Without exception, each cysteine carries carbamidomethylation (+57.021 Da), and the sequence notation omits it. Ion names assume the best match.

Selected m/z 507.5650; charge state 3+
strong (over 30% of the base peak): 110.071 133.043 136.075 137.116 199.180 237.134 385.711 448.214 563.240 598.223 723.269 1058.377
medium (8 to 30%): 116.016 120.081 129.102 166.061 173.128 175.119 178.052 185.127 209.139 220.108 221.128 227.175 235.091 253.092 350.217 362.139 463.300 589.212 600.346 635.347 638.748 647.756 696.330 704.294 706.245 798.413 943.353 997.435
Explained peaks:
235.091 → y2 +SE
448.214 → y4 +GR
563.240 → y5 +D
723.269 → y6 +C
362.139 → y6^2+
943.353 → y8 +GY
1058.377 → y9 +N(+0.98)
598.223 → y10^2+ +H
647.756 → y11^2+ +V
704.294 → y12^2+ +I
227.175 → b2 +LI
463.300 → b4 +VH
635.347 → b6 +N(+0.98)G
798.413 → b7 +Y
706.245 → y6-NH3
589.212 → y10-H2O^2+
638.748 → y11-H2O^2+
199.180 → a2
209.139 → int. VH-CO
237.134 → int. VH
253.092 → int. HN(+0.98)
350.217 → int. IVH
110.071 → imm(H)
133.043 → imm(C(cam))
136.075 → imm(Y)
Suggested sequence: LIVHN(+0.98)GYCDGRSE
Reliability: 99%
Not ruled out: nothing close
Elemental formula: C63H97N19O23S | Theoretical neutral mass: 1519.6725 Da | Mass error: +0.4 ppm | Share of listed intensity explained: 76% | Protein: Retinol-binding protein 4 (RBP4, P02753) | Residues: 185-197 | Taxon: Homo sapiens | Order not shown by the fragments: G10-R11, S12-E13

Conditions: Organism(s): Homo sapiens. Dissociation method: HCD.